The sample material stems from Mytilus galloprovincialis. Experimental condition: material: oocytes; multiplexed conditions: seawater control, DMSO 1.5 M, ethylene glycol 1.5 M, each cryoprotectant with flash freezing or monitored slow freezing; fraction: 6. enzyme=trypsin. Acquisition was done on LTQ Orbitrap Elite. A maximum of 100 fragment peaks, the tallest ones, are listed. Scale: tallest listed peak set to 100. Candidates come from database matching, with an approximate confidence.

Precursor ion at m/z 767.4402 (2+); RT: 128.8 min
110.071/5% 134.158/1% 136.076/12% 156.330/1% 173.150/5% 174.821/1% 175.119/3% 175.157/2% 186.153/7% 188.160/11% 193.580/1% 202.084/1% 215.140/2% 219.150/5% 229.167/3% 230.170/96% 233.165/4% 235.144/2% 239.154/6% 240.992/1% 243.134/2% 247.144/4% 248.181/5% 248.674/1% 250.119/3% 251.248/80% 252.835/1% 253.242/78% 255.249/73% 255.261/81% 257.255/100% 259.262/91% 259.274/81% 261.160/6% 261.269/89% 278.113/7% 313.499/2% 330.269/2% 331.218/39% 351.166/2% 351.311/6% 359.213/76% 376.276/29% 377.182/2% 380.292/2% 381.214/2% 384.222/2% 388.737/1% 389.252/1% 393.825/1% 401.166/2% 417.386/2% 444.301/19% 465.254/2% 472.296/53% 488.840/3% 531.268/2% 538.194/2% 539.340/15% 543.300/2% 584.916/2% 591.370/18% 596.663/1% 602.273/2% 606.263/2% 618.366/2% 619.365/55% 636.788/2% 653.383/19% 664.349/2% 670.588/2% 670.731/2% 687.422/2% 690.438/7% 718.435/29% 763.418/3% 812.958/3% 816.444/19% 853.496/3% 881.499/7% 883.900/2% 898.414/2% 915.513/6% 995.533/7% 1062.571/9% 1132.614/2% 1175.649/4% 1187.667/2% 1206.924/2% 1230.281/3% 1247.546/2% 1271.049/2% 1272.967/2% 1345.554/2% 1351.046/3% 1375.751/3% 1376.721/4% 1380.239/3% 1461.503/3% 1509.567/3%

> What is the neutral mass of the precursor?
Result 1532.866 Da; calc: (m/z − 1.00728) × 2.

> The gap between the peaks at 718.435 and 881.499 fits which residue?
Observed 163.064, residue mass 163.063, matched to tyrosine (Y).

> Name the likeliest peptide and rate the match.
1. (tmt)-EIFVYNYK(tmt) - very strong

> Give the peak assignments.
  136.076 imm Y
  230.170 tag ion
  331.218 a1
  359.213 b1
  376.276 y1
  377.182 VYN internal
  444.301 a2
  472.296 b2
  539.340 y2
  591.370 a3
  619.365 b3
  653.383 y3
  690.438 a4
  718.435 b4
  816.444 y4
  881.499 b5
  915.513 y5
  995.533 b6

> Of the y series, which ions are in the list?
y1, y2, y3, y4 and y5.